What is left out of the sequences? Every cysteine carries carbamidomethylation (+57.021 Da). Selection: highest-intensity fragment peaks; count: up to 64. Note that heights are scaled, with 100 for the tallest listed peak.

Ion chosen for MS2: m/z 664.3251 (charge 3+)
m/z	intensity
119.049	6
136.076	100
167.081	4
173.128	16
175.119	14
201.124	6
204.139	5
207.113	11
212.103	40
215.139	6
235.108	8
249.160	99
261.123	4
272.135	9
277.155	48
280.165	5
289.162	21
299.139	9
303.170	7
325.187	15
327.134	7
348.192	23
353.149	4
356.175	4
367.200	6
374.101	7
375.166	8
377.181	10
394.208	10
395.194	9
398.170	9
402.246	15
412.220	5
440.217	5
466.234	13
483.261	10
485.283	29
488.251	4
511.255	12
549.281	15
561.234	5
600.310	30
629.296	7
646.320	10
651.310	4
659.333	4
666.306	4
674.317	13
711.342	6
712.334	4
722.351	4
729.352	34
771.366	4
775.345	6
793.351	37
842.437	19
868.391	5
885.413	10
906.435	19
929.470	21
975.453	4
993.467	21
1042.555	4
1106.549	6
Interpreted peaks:
136.076 → Imm-Y
173.128 → LS-CO internal
175.119 → y1
201.124 → LS internal
207.113 → AY-CO internal
212.103 → PN internal
235.108 → AY internal
249.160 → a2
261.123 → YP internal
272.135 → y2-NH3
277.155 → b2
289.162 → y2
299.139 → YY-CO internal
325.187 → PNL internal
327.134 → YY internal
348.192 → b3
375.166 → YPN internal
398.170 → AYY internal
402.246 → y3
412.220 → PNLS internal
483.261 → a4
485.283 → y4-CH4SO
488.251 → YPNL internal
511.255 → b4
549.281 → y4
600.310 → y5-CH4SO
646.320 → a5
659.333 → y11++
674.317 → b5
729.352 → y6-CH4SO
771.366 → b6
775.345 → y6-H2O
793.351 → y6
842.437 → y7-CH4SO
868.391 → b7-NH3
885.413 → b7
906.435 → y7
929.470 → y8-CH4SO
975.453 → y8-H2O
993.467 → y8
1042.555 → y9-CH4SO
1106.549 → y9
Possible sequences:
1. YLAYYPNLSLEDM[Oxidation]LNR (99%)
Mods: oxidation on M13 | Chemical formula: C90H135N21O28S | Mass error: +1.4 ppm | Cleavages seen: 13 of 15 | From protein: Ribokinase (RBKS, Q9H477) | Organism: Homo sapiens | Order not fixed by the main ion series: Y1-L2, E11-D12

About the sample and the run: Biological source: Homo sapiens. Ions fragmented via HCD.